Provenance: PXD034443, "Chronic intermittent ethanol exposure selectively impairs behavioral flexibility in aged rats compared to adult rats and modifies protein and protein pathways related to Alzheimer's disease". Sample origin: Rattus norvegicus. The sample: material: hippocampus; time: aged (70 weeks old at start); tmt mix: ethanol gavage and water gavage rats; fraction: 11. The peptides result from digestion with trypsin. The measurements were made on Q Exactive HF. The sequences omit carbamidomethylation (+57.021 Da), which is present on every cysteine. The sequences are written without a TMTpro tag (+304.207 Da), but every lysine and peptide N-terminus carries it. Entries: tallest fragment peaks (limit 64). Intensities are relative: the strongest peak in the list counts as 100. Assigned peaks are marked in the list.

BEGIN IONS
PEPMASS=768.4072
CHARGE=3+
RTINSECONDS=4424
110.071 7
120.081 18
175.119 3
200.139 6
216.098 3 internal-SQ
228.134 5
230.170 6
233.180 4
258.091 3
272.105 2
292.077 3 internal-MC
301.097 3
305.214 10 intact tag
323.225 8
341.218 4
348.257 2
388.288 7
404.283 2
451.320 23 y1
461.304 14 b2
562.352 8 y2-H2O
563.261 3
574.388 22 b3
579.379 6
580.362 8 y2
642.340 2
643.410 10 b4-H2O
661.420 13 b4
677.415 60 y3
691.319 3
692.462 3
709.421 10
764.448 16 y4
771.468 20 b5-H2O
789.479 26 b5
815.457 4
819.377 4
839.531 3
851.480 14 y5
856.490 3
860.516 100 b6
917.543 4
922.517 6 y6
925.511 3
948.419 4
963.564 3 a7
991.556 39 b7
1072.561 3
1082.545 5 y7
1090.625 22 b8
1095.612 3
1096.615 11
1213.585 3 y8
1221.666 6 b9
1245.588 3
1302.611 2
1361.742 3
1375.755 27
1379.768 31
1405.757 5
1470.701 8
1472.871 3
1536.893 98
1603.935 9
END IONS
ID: GVLSQAMVMCASSPEK
Estimated probability: 99%
Next best: nothing close
Bond coverage: 14 of 15; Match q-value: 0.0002; Observed mass: 2302.200 Da; Order not fixed by the main ion series: G1-V2